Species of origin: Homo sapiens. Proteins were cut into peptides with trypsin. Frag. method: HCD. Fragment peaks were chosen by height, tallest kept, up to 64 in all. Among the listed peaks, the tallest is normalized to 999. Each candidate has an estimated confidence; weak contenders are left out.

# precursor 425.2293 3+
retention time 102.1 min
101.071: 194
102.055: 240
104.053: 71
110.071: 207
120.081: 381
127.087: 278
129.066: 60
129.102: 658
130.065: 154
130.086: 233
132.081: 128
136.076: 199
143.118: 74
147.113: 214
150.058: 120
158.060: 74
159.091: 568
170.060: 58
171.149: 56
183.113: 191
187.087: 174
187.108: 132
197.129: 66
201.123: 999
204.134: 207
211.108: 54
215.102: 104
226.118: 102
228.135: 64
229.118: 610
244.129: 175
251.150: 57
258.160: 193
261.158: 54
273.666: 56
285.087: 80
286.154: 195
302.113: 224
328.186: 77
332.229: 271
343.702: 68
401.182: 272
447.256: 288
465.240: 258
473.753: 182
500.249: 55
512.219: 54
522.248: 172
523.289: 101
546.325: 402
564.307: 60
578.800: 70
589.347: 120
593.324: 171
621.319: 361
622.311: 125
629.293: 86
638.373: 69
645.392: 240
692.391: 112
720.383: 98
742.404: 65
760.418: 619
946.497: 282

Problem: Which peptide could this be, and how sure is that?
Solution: {"VEVWDVVDKGK": "99%"}

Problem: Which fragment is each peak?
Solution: 102.06 is imm(E) | 129.10 is y1-H2O+ | 130.09 is y1-NH3+ | 147.11 is y1+ | 159.09 is imm(W) | 187.11 is y2-NH3+ | 201.12 is a2+ | 204.13 is y2+ | 211.11 is b2-H2O+ | 215.10 is DV internal | 229.12 is b2+ | 244.13 is DK internal | 258.16 is VW-CO internal | 273.67 is y5++ | 286.15 is VW internal | 302.11 is WD internal | 328.19 is b3+ | 332.23 is y3+ | 401.18 is VWD internal | 447.26 is y4+ | 465.24 is y8-NH3++ | 473.75 is y8++ | 500.25 is VWDV internal | 523.29 is y9++ | 546.33 is y5+ | 578.80 is y10-H2O++ | 629.29 is b5+ | 645.39 is y6+ | 742.40 is y7-H2O+ | 760.42 is y7+ | 946.50 is y8+

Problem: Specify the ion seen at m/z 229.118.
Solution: Peak at m/z 229.118, assigned b2+: the first 2 residues (VE), charge 1+.

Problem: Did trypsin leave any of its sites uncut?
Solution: 1 (after K9).

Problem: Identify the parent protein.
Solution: Rab-like protein 6 (RABL6, Q3YEC7), residues 96 to 106.